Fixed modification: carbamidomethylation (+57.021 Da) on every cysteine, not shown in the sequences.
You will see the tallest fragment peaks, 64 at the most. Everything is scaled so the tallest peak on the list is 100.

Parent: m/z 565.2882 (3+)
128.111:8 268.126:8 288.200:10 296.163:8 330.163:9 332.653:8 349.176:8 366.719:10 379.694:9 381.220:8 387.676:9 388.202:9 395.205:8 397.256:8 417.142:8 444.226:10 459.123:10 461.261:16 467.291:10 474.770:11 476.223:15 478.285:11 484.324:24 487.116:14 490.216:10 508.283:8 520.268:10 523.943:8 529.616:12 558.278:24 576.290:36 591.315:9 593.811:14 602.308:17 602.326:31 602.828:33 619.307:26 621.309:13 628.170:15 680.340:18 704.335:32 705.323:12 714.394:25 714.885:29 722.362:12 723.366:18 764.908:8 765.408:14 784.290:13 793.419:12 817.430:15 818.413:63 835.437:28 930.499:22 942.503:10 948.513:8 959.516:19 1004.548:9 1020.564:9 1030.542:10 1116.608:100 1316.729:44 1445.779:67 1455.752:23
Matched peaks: 1116.61 = y(9)+, 1445.78 = y(12)+, 818.41 = y(6)-NH3+, 1316.73 = y(11)+, 576.29 = y(4)-NH3+, 602.83 = y(10)++ isotope, 704.34 = y(5)-H2O+, 602.33 = y(10)++, 714.89 = y(12)-NH3++, 835.44 = y(6)+, 714.39 = y(12)-H2O++, 1455.75 = b(13)-CH4SO+, 930.50 = y(7)-H2O+, 461.26 = y(3)-NH3+, 817.43 = y(6)-H2O+, 593.81 = y(10)-NH3++, 722.36 = y(5)+, 705.32 = y(5)-NH3+, 474.77 = y(7)++, 478.29 = y(3)+, 330.16 = ELS internal, 948.51 = y(7)+
What it could be:
1) TM[Oxidation]ELSPAILEDFRR, probability 99%
Modifications: oxidation on M2
Elemental formula: C73H120N20O24S
Calculated mass: 1692.8505 Da
Precursor error: -4.6 ppm
Bonds covered: 8 of 13
Precursor neutral mass: 1692.843 Da
Residues the ladder does not order: T1-M2, P6-A7, E10-D11, F12-R14

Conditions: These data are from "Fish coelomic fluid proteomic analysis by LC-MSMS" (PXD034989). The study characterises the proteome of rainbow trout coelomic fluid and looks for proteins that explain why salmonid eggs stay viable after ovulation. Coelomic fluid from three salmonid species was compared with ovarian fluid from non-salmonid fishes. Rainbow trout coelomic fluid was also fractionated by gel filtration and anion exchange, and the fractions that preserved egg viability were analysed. Enzymatic digestion was performed using trypsin. Instrument used: timsTOF Pro.